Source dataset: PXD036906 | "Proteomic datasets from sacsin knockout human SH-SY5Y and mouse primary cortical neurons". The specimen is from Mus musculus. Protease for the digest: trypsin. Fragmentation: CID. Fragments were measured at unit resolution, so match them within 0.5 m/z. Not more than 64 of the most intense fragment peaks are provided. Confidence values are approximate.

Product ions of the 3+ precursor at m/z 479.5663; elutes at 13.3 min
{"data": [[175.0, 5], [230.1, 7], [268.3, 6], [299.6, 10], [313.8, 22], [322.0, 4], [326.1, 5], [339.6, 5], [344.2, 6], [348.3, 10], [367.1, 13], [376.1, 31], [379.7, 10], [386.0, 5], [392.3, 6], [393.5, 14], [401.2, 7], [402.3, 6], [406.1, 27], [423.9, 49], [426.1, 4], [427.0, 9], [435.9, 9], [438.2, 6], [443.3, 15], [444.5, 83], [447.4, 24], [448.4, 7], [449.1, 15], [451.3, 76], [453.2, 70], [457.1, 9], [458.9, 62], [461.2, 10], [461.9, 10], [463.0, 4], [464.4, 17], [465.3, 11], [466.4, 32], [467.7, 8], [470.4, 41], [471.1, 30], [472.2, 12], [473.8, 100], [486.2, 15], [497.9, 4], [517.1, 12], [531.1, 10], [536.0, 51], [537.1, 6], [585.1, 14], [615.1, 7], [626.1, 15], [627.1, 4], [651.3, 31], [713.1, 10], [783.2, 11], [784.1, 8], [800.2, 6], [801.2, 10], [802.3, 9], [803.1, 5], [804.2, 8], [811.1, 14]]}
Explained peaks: y1 at 376.1, y3 at 651.3, y3(2+) at 326.1, y4 at 811.1, y4(2+) at 406.1, y5(2+) at 486.2, b1 at 367.1, b2 at 466.4, b3 at 626.1, b3(2+) at 313.8, b4(2+) at 393.5, b5(2+) at 451.3, b6(2+) at 531.1, a2 at 438.2, y2 or y6(2+) at 536.0, precursor-H2O(3+) at 473.8, b3 iso1 at 627.1
First choice: (+229.16)-HVC(+57.02)C(+57.02)DC(+57.02)K(+229.16) - 99%
Mods: a TMT 6/10/11-plex tag on the N-terminus, carbamidomethylation on C3, carbamidomethylation on C4, carbamidomethylation on C6 and a TMT 6/10/11-plex tag on K7
Elemental formula: C52[13C]8H99N15[15N]2O17S3
Monoisotopic mass: 1435.6776 Da
Precursor error: -0.4 ppm
Intensity explained: 40%
Bonds covered: 6 of 6
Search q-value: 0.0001
Precursor neutral mass: 1435.677 Da